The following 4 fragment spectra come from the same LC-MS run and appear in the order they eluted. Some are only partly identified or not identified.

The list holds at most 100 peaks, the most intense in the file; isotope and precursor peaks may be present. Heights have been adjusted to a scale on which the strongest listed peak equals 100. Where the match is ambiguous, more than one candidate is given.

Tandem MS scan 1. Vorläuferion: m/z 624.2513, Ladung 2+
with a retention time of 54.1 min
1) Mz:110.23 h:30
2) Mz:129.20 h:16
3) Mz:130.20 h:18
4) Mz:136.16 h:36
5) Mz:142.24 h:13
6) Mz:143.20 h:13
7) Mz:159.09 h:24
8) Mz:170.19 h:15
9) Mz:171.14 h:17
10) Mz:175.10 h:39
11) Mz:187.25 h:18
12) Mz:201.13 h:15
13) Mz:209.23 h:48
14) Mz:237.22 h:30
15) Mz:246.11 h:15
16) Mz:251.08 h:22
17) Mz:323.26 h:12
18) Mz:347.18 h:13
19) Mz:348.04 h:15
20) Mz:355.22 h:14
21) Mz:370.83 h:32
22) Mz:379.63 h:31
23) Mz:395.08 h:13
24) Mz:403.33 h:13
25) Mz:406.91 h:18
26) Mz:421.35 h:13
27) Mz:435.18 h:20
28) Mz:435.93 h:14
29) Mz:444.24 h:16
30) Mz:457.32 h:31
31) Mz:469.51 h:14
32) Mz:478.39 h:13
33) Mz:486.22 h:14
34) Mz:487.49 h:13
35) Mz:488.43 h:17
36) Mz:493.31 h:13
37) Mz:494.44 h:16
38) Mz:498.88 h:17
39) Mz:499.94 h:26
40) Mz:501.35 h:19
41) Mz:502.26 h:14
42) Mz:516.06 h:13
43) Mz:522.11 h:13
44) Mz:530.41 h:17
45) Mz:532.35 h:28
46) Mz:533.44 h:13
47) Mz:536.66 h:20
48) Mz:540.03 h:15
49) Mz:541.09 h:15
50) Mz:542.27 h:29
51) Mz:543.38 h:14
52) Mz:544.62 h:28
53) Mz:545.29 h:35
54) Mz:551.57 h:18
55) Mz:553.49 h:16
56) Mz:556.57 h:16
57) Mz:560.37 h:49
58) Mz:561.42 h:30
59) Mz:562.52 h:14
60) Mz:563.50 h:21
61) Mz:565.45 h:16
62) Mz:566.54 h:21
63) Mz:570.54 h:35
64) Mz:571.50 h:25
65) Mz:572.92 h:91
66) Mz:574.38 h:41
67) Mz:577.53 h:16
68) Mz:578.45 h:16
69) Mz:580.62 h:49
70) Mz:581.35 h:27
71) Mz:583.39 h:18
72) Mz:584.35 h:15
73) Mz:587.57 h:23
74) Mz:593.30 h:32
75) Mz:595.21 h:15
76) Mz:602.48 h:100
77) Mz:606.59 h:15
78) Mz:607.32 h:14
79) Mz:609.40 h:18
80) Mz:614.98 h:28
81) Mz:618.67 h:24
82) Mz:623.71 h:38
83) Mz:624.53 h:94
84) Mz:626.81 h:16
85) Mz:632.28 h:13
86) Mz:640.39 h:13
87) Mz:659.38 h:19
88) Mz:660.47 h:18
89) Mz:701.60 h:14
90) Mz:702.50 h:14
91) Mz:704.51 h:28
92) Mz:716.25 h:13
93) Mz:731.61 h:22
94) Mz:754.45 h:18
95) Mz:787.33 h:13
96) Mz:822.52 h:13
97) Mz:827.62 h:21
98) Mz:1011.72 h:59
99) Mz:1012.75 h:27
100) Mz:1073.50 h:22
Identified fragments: -
Best candidate: unknown

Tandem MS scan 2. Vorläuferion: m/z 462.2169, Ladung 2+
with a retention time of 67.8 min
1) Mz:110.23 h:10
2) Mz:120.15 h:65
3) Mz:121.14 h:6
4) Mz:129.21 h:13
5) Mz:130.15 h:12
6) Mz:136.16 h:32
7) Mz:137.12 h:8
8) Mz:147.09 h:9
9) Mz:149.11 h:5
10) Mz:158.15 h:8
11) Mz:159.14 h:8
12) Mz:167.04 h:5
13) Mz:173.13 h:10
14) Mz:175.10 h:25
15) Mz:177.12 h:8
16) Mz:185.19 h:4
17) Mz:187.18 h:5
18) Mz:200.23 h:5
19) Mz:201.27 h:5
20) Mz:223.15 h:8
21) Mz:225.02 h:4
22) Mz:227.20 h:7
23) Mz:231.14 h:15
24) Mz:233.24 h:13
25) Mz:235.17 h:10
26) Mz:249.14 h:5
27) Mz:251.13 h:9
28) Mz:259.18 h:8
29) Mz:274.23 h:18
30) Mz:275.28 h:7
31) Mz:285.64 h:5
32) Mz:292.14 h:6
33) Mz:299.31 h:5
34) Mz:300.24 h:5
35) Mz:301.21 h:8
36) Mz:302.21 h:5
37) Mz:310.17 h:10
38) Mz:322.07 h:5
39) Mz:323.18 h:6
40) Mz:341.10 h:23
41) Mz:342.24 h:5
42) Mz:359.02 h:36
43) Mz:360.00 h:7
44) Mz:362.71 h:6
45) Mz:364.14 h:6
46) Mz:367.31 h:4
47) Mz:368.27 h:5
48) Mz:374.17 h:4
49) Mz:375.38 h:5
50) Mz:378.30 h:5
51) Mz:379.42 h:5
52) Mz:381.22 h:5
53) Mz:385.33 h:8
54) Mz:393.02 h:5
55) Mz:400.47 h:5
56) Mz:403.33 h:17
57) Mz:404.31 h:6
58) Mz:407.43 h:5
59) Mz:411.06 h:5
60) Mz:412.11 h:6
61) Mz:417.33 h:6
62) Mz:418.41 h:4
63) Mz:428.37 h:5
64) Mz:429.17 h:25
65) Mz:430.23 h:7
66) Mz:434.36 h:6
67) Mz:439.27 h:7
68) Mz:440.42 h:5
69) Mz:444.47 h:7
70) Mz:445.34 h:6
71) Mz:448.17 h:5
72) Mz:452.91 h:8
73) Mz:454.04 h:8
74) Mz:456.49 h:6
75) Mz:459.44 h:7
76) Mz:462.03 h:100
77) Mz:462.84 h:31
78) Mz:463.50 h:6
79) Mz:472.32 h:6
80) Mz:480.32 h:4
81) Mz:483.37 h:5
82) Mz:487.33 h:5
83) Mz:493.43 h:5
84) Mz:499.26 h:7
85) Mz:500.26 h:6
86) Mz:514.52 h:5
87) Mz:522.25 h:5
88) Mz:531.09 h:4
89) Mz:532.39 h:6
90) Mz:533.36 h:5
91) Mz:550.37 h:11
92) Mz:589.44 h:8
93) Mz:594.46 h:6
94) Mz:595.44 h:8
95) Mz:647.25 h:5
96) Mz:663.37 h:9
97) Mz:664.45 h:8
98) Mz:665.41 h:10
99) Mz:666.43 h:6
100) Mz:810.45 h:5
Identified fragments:
mz,ion
175.10,y1
231.14,b2
341.10,b3-H2O
359.02,b3
360.00,b3 isotope
393.02,y3
412.11,b4-H2O
Best candidate: ETKATDCR [60%]; or TGDEEMLK as its M+1 isotope [5%]

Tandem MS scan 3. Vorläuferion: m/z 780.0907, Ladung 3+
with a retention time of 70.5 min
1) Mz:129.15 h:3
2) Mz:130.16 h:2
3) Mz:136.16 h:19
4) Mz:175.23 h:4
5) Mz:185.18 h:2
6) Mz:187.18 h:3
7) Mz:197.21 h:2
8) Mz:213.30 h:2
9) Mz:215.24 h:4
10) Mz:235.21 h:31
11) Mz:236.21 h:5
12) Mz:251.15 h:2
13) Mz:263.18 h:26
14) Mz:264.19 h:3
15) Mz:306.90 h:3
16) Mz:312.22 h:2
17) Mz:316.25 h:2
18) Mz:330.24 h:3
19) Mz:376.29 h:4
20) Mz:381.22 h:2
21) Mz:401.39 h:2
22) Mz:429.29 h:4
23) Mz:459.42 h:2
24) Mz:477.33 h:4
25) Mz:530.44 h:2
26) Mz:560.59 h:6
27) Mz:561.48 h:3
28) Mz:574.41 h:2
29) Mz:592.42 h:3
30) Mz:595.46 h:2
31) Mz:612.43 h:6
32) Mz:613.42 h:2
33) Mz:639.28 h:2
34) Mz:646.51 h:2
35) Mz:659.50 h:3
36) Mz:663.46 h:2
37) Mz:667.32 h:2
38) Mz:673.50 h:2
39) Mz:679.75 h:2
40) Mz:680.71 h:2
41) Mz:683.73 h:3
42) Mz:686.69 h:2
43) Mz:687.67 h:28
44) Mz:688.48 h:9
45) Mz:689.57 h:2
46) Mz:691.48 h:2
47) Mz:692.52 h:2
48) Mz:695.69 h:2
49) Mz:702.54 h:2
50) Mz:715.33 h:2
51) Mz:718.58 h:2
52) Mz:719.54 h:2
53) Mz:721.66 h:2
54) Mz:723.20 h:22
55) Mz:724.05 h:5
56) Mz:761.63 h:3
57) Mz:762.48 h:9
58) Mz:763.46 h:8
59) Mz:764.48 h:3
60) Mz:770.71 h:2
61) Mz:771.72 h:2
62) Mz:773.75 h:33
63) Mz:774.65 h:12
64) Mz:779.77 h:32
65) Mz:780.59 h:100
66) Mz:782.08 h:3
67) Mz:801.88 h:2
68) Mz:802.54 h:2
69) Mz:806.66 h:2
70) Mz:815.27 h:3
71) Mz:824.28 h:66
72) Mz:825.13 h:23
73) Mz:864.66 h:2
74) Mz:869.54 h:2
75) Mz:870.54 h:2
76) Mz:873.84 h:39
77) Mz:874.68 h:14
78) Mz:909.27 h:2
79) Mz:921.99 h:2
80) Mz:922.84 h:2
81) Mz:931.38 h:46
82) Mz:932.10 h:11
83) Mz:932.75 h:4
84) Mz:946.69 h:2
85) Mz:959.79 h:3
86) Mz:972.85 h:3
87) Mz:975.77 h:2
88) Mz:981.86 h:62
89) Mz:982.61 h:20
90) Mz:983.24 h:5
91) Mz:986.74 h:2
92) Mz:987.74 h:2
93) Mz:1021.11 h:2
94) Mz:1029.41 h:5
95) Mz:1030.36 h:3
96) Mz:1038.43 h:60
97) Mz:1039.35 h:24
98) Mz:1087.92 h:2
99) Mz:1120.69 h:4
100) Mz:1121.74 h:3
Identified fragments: -
Best candidate: not identified

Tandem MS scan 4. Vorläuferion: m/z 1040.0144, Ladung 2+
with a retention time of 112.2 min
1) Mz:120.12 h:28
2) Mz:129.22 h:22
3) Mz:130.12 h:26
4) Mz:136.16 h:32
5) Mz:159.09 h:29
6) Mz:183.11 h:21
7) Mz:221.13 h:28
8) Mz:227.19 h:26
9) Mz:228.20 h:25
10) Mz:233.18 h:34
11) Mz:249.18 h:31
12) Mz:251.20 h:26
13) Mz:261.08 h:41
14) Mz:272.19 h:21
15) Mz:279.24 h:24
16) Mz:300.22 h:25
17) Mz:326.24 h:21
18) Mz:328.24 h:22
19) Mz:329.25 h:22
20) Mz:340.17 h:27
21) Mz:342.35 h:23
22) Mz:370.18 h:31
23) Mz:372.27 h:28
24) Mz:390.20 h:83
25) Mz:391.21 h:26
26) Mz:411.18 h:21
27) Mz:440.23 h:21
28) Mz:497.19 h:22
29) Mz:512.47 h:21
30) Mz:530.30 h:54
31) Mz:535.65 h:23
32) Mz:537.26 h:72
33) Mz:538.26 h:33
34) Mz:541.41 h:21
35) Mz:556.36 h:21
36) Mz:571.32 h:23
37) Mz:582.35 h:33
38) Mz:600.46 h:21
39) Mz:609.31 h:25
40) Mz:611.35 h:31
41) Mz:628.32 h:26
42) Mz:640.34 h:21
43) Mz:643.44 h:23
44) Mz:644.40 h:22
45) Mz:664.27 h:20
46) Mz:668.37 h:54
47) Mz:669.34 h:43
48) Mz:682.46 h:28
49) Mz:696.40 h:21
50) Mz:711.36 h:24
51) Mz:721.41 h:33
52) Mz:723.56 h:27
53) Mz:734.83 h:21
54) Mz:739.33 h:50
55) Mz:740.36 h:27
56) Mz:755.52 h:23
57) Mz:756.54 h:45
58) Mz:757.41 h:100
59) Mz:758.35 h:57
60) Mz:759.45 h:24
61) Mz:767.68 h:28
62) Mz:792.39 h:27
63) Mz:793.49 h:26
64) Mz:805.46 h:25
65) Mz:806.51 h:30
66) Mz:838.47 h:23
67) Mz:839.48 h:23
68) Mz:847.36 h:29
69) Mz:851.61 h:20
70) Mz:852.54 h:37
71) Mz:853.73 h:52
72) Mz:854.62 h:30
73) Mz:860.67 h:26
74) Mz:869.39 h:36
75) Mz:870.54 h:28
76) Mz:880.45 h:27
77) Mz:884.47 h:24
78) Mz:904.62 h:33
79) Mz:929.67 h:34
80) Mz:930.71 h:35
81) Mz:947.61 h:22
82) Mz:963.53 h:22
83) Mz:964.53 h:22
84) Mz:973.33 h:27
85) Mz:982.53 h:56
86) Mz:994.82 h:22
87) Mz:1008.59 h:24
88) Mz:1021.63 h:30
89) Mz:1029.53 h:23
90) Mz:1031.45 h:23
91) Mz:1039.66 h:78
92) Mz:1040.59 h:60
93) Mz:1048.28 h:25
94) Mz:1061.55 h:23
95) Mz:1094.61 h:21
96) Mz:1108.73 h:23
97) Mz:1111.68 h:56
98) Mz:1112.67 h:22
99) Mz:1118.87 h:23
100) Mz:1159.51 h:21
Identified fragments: -
Best candidate: none found

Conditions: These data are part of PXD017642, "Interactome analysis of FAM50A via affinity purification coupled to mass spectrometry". The material is from Homo sapiens. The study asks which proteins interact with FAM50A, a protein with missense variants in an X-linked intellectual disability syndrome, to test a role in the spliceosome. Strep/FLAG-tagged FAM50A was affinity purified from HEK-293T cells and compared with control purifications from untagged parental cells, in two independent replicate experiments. Experimental condition: strain: HEK-293T/17; material: cells, whole-cell extract; extract: streptavidin affinity purification, on-bead tryptic digest. The enzyme used for digestion was trypsin. These are HCD spectra acquired on Orbitrap Fusion. The fragment scans are low resolution (about ±0.5 m/z).